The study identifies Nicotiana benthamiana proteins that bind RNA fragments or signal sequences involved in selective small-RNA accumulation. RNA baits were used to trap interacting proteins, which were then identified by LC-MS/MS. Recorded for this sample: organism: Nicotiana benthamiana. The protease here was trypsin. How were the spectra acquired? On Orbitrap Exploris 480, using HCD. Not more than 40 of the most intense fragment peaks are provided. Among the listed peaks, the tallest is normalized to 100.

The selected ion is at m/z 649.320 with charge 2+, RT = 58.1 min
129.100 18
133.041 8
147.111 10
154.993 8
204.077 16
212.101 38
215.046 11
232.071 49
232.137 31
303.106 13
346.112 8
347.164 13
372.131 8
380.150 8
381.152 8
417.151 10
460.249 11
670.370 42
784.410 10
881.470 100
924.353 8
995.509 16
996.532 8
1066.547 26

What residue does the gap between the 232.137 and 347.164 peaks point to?
gap=115.027; residue=aspartate (D); residue mass=115.027

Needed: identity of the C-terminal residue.
R = arginine.

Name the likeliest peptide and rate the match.
AC(cam)ANPNPIIDGR (99%)

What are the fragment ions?
232.14 (y2) | 347.16 (y3) | 460.25 (y4) | 670.37 (y6) | 784.41 (y7) | 881.47 (y8) | 995.51 (y9) | 1066.55 (y10) | 232.07 (b2) | 303.11 (b3) | 417.15 (b4) | 204.08 (a2) | 212.10 (NP internal) | 346.11 (C(cam)AN internal) | 133.04 (Imm-C(cam))

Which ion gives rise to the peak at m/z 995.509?
m/z 995.509 is assigned as y9, that is, the last 9 residues (NPNPIIDGR), charge 1+.

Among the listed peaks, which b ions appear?
b2, b3 and b4.

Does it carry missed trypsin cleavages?
None present.

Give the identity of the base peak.
The identity of the m/z 881.470 peak is y8: the last 8 residues (PNPIIDGR), charge 1+.